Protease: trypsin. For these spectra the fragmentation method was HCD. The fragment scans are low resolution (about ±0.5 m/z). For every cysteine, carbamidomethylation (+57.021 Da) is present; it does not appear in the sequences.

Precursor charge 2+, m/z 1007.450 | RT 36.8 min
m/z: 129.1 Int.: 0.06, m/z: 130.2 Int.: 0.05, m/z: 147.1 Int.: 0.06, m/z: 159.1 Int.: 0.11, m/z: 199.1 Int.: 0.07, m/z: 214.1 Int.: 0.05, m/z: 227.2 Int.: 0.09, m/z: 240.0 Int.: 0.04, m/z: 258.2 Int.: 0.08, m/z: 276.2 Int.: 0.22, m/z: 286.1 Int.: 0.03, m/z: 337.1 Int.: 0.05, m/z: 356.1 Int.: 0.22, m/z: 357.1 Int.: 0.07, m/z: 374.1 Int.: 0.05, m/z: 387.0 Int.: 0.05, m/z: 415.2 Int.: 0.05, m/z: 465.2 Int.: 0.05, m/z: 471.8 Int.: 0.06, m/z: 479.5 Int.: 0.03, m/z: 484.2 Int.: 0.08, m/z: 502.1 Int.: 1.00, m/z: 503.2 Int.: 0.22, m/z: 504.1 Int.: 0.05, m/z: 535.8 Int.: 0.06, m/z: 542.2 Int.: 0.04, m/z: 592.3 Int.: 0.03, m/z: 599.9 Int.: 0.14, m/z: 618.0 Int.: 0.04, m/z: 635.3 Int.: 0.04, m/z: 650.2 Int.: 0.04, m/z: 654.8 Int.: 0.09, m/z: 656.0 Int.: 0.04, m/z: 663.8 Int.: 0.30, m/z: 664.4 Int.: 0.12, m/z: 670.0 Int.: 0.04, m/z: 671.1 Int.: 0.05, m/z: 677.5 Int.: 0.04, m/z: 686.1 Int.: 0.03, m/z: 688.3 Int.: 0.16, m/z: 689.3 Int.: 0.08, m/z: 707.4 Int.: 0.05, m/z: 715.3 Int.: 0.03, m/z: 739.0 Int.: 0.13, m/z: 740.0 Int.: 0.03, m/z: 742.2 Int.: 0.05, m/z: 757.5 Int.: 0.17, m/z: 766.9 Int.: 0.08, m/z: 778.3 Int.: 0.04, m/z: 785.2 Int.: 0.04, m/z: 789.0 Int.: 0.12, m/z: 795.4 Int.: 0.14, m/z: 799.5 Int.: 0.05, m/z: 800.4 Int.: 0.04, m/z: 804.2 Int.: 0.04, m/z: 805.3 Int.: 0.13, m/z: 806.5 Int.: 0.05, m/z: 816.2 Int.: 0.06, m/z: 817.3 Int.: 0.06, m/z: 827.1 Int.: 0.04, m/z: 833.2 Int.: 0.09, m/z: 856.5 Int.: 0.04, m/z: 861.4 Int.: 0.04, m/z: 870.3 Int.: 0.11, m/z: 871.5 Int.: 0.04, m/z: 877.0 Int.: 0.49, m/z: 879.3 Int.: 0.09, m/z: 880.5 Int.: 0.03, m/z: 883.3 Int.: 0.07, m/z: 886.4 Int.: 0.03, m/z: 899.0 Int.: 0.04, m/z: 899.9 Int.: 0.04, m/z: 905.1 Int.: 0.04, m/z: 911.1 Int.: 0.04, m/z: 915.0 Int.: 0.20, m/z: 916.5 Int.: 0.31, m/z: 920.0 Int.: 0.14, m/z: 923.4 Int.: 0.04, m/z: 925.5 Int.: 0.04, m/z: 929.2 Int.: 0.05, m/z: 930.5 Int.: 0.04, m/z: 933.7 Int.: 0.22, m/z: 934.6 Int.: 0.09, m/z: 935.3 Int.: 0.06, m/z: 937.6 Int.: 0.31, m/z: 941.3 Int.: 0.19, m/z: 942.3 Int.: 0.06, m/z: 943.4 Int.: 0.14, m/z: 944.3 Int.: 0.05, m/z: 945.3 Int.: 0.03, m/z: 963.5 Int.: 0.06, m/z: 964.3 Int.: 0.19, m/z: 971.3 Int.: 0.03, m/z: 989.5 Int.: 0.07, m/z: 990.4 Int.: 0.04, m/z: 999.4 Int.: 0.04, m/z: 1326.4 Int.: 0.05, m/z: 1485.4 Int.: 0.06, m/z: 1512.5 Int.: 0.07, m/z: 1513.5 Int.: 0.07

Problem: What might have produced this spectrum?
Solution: {"RGHTASESDEQQWPEEK": "99%"}

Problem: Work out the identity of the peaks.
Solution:
147.1: y1
159.1: imm(W)
214.1: b2
258.2: y2-H2O
276.2: y2
484.2: y4-H2O
502.1: y4
503.2: y4 iso1
592.3: b6-H2O
599.9: b11^2
663.8: b12^2
671.1: y5-NH3
688.3: y5
689.3: y5 iso1
739.0: b7
740.0: b7 iso1
805.3: b14^2
816.2: y6
923.4: b9-H2O
941.3: b9
942.3: b9 iso1
1326.4: b12
1512.5: b13
1513.5: b13 iso1

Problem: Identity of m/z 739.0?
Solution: m/z 739.0 corresponds to b7, i.e. the first 7 residues (RGHTASE), charge 1+.

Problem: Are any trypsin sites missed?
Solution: It contains 1, located after R1.